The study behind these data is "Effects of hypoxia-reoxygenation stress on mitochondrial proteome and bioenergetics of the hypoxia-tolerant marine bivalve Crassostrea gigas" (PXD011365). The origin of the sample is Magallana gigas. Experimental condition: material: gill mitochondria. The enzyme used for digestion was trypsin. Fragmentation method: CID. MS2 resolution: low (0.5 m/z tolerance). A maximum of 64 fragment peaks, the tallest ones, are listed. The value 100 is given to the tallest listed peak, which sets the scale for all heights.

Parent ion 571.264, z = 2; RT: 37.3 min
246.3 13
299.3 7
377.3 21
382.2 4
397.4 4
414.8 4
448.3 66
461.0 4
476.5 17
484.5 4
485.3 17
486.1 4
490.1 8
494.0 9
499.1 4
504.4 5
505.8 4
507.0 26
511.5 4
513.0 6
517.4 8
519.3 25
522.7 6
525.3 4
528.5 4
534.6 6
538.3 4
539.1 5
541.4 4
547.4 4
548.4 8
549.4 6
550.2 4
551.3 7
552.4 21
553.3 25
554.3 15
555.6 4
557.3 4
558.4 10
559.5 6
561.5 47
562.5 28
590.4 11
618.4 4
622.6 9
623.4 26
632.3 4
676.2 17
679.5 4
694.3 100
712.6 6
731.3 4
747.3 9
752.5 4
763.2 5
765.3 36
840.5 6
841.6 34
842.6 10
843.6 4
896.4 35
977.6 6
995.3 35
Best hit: YESATAAAMVQ
Estimated probability: 0.99
Other contenders: -
Elemental formula: C48H76N12O18S | Monoisotopic mass: 1140.5121 Da | Share of listed intensity explained: 48% | Backbone bonds with an ion: 6 of 10 | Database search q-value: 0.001 | Measured neutral mass: 1140.513 Da
Annotated peaks: 694.3 (b7) | 448.3 (y4) | 765.3 (b8) | 896.4 (b9) | 995.3 (b10) | 623.4 (b6) | 519.3 (y5) | 377.3 (y3) | 552.4 (b5) | 676.2 (b7-H2O) | 246.3 (y2) | 590.4 (y6) | 747.3 (b8-H2O)